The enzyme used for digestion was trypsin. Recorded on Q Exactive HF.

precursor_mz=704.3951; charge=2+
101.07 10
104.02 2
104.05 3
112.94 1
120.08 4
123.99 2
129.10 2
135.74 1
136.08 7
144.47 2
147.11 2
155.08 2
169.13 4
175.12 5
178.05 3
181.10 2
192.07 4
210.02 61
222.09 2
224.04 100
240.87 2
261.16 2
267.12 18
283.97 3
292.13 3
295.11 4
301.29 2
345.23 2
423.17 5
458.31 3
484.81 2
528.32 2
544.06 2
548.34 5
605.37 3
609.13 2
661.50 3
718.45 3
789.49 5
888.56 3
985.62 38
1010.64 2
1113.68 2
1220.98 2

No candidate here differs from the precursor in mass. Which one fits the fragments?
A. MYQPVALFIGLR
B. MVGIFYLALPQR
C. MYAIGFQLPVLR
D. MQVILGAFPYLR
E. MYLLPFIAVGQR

(A)
b and y ions with a match: 11 for A, 1 for B, 3 for C, 1 for D and 3 for E.

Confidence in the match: firm, 99%
Marked peaks:
mz,ion
101.07,imm Q
104.05,imm M
120.08,imm F
136.08,imm Y
175.12,y1
267.12,a2
295.11,b2
345.23,y3
423.17,b3
458.31,y4
528.32,PVALF internal
605.37,y5
718.45,y6
789.49,y7
888.56,y8
985.62,y9
1113.68,y10